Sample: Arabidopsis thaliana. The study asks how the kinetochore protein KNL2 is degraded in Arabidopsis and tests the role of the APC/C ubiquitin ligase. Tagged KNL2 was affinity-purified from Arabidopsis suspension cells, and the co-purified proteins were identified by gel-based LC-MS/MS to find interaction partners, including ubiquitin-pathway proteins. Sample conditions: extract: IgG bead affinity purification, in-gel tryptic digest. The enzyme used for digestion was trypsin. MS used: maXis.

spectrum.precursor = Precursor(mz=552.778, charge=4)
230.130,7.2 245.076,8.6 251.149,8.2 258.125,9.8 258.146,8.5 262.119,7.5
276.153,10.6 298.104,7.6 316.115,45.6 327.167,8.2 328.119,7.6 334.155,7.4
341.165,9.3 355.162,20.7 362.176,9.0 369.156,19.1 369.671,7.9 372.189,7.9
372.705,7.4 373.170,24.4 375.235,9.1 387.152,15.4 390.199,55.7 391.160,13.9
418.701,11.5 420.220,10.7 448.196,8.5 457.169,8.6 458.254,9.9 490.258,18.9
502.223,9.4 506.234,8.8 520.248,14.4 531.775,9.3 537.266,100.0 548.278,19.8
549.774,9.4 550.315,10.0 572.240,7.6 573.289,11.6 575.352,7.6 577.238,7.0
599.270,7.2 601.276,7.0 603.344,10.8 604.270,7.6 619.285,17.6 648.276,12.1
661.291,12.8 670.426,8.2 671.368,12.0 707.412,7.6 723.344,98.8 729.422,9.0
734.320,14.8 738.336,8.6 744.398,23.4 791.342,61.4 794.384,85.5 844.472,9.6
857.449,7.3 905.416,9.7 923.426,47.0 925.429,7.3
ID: KFVDISKEDLELGDEDEVK
Match probability: 90%
Lower-ranked matches: nothing close
Monoisotopic mass: 2207.0845 Da
Share of listed intensity explained: 27%
Bond coverage: 7 of 18
Neutral mass: 2207.083 Da
Residues the ladder does not order: K1-V3, S6-D9, L10-L12, E15-K19
Fragment matches:
230.130,7.2(unknown) 245.076,8.6(unknown) 251.149,8.2(unknown) 258.125,9.8(unknown) 258.146,8.5(unknown) 262.119,7.5(unknown)
276.153,10.6(unknown) 298.104,7.6(unknown) 316.115,45.6(unknown) 327.167,8.2(unknown) 328.119,7.6(unknown) 334.155,7.4(unknown)
341.165,9.3(unknown) 355.162,20.7(unknown) 362.176,9.0(unknown) 369.156,19.1(unknown) 369.671,7.9(unknown) 372.189,7.9(unknown)
372.705,7.4(unknown) 373.170,24.4(internal KED) 375.235,9.1(b3) 387.152,15.4(unknown) 390.199,55.7(unknown) 391.160,13.9(unknown)
418.701,11.5(unknown) 420.220,10.7(unknown) 448.196,8.5(unknown) 457.169,8.6(unknown) 458.254,9.9(internal ISKE) 490.258,18.9(b4)
502.223,9.4(unknown) 506.234,8.8(unknown) 520.248,14.4(unknown) 531.775,9.3(b9++) 537.266,100.0(unknown) 548.278,19.8(precursor-H2O++++)
549.774,9.4(unknown) 550.315,10.0(unknown) 572.240,7.6(unknown) 573.289,11.6(unknown) 575.352,7.6(a5) 577.238,7.0(unknown)
599.270,7.2(unknown) 601.276,7.0(y5-H2O) 603.344,10.8(b5) 604.270,7.6(unknown) 619.285,17.6(y5) 648.276,12.1(unknown)
661.291,12.8(unknown) 670.426,8.2(unknown) 671.368,12.0(unknown) 707.412,7.6(unknown) 723.344,98.8(unknown) 729.422,9.0(unknown)
734.320,14.8(y6) 738.336,8.6(unknown) 744.398,23.4(unknown) 791.342,61.4(y7) 794.384,85.5(y14-H2O++) 844.472,9.6(unknown)
857.449,7.3(unknown) 905.416,9.7(unknown) 923.426,47.0(unknown) 925.429,7.3(unknown)